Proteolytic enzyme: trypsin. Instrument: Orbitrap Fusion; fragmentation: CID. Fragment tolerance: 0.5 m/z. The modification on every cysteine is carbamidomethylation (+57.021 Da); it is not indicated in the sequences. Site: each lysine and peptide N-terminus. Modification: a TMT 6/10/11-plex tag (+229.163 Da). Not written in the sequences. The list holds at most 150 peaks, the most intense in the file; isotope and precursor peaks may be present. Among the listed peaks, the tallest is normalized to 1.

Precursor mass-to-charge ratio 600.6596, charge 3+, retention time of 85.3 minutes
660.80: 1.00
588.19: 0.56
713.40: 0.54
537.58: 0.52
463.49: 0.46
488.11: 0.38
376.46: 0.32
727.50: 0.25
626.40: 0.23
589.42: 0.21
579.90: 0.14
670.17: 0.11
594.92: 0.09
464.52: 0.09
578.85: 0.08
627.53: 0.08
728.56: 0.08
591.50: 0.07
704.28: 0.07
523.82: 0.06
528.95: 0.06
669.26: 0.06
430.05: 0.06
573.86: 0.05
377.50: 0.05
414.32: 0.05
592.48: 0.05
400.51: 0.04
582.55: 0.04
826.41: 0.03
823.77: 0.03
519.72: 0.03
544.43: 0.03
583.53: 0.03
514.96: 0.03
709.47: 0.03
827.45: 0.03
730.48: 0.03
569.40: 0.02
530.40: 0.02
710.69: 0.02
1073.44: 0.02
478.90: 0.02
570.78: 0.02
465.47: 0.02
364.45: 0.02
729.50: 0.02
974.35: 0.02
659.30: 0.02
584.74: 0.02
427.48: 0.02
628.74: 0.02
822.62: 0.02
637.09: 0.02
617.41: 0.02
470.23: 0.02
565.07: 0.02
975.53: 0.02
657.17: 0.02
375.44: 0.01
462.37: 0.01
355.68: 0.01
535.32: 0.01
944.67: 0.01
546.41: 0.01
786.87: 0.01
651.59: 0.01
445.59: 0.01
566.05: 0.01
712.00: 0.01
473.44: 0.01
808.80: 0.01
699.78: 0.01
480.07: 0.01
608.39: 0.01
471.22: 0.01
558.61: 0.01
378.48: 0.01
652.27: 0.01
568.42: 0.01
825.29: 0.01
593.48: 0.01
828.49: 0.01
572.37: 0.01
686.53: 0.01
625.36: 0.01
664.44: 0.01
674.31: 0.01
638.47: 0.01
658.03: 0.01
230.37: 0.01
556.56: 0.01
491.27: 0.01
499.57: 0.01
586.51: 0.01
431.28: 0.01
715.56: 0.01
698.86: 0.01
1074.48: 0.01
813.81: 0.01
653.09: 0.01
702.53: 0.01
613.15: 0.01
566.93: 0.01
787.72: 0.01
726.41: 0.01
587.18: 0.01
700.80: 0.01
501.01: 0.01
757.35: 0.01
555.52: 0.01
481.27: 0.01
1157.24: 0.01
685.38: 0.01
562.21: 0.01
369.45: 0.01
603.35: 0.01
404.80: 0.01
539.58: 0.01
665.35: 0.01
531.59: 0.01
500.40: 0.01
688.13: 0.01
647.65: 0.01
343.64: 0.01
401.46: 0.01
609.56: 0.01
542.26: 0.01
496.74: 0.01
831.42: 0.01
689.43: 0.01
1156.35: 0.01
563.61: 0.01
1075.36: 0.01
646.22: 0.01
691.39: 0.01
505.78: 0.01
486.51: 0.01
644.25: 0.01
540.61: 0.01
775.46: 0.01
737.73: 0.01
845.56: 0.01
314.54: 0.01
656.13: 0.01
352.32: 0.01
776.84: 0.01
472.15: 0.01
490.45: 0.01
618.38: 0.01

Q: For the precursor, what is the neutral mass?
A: The calculation (m/z − 1.00728) × 3 returns 1798.957 Da.

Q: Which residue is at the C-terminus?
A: Lysine [K].

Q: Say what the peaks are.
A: y1 (376.46), y1 iso1 (377.50), b2 (400.51), b2 iso1 (401.46), y2 (463.49), y2 iso1 (464.52), b7^2+ (488.11), b8^2+ (537.58), y7^2+ (544.43), b9-H2O^2+ (578.85), b9^2+ (588.19), p-H2O^3+ (594.92), y3 (626.40), y3 iso1 (627.53), b10-H2O^2+ (660.80), y4-H2O (709.47), y4 (727.50), y4 iso1 (728.56), y5 (826.41), b8 (1073.44), b8 iso1 (1074.48)

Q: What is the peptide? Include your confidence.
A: {"AVSPENM(+15.99)VTYSK": 0.99}

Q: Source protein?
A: OX-2 membrane glycoprotein (Cd200, O54901), residues 69 to 80.

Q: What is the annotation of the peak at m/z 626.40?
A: mz=626.40; ion=y3; description=the last 3 residues (YSK), charge 1+

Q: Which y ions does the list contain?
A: y1, y2, y3, y4, y5 and y7.

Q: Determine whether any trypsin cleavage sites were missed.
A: There are none.